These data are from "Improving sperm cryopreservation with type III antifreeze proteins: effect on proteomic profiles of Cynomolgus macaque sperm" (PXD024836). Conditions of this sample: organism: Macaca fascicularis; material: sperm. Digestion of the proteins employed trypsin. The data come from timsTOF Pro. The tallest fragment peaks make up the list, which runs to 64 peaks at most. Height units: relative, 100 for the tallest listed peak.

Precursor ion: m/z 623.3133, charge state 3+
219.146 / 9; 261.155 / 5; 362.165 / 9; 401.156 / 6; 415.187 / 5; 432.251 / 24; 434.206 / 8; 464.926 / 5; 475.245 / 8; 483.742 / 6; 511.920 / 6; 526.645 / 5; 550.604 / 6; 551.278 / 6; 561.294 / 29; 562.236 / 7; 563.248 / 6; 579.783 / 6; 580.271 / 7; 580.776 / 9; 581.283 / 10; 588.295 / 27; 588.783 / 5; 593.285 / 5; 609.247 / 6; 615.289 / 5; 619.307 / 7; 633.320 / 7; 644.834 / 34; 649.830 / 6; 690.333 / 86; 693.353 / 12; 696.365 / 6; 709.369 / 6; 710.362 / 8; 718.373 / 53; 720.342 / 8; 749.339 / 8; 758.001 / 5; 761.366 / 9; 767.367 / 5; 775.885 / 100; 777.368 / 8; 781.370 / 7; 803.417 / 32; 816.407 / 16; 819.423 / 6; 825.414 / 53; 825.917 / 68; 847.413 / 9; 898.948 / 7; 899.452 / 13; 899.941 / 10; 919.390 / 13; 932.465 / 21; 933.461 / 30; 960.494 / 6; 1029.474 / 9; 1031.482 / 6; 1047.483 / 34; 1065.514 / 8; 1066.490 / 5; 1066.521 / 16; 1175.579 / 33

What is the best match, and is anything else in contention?
AFVDFLKDEIEEERK
How sure: 0.99

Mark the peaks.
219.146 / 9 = ?; 261.155 / 5 = internal FL; 362.165 / 9 = internal FVD; 401.156 / 6 = ?; 415.187 / 5 = internal EER; 432.251 / 24 = y3; 434.206 / 8 = ?; 464.926 / 5 = ?; 475.245 / 8 = ?; 483.742 / 6 = ?; 511.920 / 6 = ?; 526.645 / 5 = ?; 550.604 / 6 = ?; 551.278 / 6 = ?; 561.294 / 29 = y4; 562.236 / 7 = ?; 563.248 / 6 = ?; 579.783 / 6 = y9-NH3²⁺; 580.271 / 7 = b5; 580.776 / 9 = ?; 581.283 / 10 = b10-NH3²⁺; 588.295 / 27 = y9²⁺; 588.783 / 5 = ?; 593.285 / 5 = ?; 609.247 / 6 = ?; 615.289 / 5 = ?; 619.307 / 7 = ?; 633.320 / 7 = ?; 644.834 / 34 = y10²⁺; 649.830 / 6 = ?; 690.333 / 86 = y5; 693.353 / 12 = b6; 696.365 / 6 = ?; 709.369 / 6 = y11-H2O²⁺; 710.362 / 8 = ?; 718.373 / 53 = y11²⁺; 720.342 / 8 = ?; 749.339 / 8 = ?; 758.001 / 5 = ?; 761.366 / 9 = ?; 767.367 / 5 = y12-NH3²⁺; 775.885 / 100 = y12²⁺; 777.368 / 8 = ?; 781.370 / 7 = ?; 803.417 / 32 = y6; 816.407 / 16 = y13-H2O²⁺; 819.423 / 6 = ?; 825.414 / 53 = y13²⁺; 825.917 / 68 = y13²⁺ 13C; 847.413 / 9 = ?; 898.948 / 7 = y14²⁺; 899.452 / 13 = y14²⁺ 13C; 899.941 / 10 = ?; 919.390 / 13 = ?; 932.465 / 21 = y7; 933.461 / 30 = ?; 960.494 / 6 = ?; 1029.474 / 9 = y8-H2O; 1031.482 / 6 = ?; 1047.483 / 34 = y8; 1065.514 / 8 = b9; 1066.490 / 5 = ?; 1066.521 / 16 = ?; 1175.579 / 33 = y9

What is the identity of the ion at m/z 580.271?
m/z: 580.271 | Ion: b5 | Description: the first 5 residues (AFVDF), charge 1+

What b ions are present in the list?
b5, b6 and b9.

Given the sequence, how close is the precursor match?
Using the theoretical m/z of 623.3194, one obtains an error of -9.8 ppm.

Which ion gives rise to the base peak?
The signal at m/z 775.885 is annotated y12²⁺: the last 12 residues (DFLKDEIEEERK), charge 2+.